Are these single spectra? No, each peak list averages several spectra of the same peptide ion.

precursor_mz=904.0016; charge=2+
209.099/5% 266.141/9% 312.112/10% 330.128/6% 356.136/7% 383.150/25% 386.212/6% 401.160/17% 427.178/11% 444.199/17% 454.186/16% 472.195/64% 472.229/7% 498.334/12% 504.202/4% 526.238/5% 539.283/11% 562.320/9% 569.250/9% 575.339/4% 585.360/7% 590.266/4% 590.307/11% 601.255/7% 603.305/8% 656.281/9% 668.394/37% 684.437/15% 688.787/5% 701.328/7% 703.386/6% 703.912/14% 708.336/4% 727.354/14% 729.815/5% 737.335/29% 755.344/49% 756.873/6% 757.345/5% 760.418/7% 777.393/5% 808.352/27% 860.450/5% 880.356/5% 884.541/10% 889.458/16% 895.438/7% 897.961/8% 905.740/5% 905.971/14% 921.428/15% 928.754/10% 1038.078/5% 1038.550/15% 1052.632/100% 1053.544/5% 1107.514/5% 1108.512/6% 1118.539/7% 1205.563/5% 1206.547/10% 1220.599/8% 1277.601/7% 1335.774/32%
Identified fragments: 498.334 (y4); 585.360 (y5 +S); 684.437 (y6 +V); 884.541 (y8 +SI); 1052.632 (y10 +PA); 1335.774 (y13 +PSV); 668.394 (y13²⁺); 703.912 (y14²⁺ +A); 330.128 (b3 +EAE); 401.160 (b4 +A); 472.195 (b5 +A); 569.250 (b6 +P); 656.281 (b7 +S); 755.344 (b8 +V); 312.112 (b3-H2O); 383.150 (b4-H2O); 454.186 (b5-H2O); 737.335 (b8-H2O); 444.199 (a5); 727.354 (a8); 539.283 (internal PSVPAS)
Interpretation: EAEAAPSVPASIVSPLLR
Conf.: 0.99
Modified residues: none
Explained intensity: 60%
Bond coverage: 10 of 17
Species: Zea mays

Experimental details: The sample comes from Zea mays. Note that fragmentation was by CID.